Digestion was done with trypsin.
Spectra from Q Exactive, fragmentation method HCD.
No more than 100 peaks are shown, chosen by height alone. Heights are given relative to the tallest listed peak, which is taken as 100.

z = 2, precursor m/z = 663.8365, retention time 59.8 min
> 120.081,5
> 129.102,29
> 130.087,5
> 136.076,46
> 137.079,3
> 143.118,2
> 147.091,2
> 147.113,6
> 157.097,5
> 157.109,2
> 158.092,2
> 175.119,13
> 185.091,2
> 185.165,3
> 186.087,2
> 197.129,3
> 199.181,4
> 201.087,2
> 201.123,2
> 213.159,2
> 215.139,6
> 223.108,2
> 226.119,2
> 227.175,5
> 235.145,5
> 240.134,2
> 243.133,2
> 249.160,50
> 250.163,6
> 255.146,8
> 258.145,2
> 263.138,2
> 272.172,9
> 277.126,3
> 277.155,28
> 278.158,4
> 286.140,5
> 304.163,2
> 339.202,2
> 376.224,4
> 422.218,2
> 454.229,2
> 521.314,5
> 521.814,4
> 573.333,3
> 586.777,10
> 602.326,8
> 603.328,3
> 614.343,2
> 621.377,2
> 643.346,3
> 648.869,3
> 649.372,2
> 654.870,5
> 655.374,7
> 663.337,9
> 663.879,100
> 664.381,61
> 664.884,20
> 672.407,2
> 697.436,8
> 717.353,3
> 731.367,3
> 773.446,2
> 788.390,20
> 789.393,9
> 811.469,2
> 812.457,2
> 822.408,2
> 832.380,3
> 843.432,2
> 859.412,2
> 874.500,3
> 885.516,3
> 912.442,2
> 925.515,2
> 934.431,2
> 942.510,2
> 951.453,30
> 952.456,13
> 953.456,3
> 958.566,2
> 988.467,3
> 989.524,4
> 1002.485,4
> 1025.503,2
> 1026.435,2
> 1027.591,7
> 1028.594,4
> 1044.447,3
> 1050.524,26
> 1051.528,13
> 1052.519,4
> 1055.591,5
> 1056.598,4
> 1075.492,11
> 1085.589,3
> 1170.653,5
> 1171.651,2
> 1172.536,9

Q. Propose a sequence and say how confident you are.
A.
1) YIVYGEGQIRE - 99%

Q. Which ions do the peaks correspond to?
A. y2 = 304.163 | y5 = 602.326 | y6 = 731.367 | y7 = 788.390 | y8 = 951.453 | y9 = 1050.524 | b2 = 277.155 | b3 = 376.224 | y8-NH3 = 934.431 | a2 = 249.160 | internal GQ-CO = 158.092 | internal IV-CO = 185.165 | internal GQ = 186.087 | internal IV = 213.159 | internal VY-CO = 235.145 | internal VY = 263.138 | immonium Y = 136.076 | immonium Y iso1 = 137.079 | a2 iso1 = 250.163 | b2 iso1 = 278.158 | y5 iso1 = 603.328 | y7 iso1 = 789.393 | y8 iso1 = 952.456 | y8 iso2 = 953.456 | y9 iso1 = 1051.528

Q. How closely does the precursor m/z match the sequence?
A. The m/z calculates to 663.8381, so the error is -2.3 ppm.

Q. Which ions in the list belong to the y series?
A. y2, y5, y6, y7, y8 and y9.